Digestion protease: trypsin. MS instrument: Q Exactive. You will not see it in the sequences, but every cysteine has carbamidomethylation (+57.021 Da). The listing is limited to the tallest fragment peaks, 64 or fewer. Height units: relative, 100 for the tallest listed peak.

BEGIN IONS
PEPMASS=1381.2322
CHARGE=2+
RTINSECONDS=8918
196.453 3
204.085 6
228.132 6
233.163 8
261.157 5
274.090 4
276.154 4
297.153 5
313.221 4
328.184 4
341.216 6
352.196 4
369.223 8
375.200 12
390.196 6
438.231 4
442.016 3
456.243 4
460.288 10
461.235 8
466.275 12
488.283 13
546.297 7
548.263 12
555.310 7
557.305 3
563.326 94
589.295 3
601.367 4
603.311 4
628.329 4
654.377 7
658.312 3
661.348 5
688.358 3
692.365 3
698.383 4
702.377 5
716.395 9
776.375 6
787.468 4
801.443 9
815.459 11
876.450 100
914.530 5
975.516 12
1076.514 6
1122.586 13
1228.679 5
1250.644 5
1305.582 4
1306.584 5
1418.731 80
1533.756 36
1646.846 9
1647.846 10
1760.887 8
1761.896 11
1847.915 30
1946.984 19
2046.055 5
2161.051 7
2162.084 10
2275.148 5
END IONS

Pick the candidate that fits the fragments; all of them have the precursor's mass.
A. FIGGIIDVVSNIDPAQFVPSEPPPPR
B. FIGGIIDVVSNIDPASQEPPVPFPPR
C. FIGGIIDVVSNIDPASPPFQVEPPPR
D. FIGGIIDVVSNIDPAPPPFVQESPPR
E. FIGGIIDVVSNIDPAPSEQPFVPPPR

FIGGIIDVVSNIDPAQFVPSEPPPPR, candidate A.

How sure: near certain, 99%
Ions assigned: 369.223 = y3, 466.275 = y4, 563.326 = y5, 692.365 = y6, 876.450 = y8, 975.516 = y9, 1122.586 = y10, 1250.644 = y11, 1418.731 = y13, 1533.756 = y14, 1646.846 = y15, 1760.887 = y16, 1847.915 = y17, 1946.984 = y18, 2046.055 = y19, 261.157 = b2, 375.200 = b4, 488.283 = b5, 601.367 = b6, 716.395 = b7, 815.459 = b8, 914.530 = b9, 1228.679 = b12, 352.196 = y3-NH3, 546.297 = y5-NH3, 698.383 = b7-H2O, 233.163 = a2, 460.288 = a5, 787.468 = a8, 228.132 = int(NI), 297.153 = int(PAQ), 328.184 = int(IDV), 341.216 = int(IGGI), 1647.846 = y15 iso1, 1761.896 = y16 iso1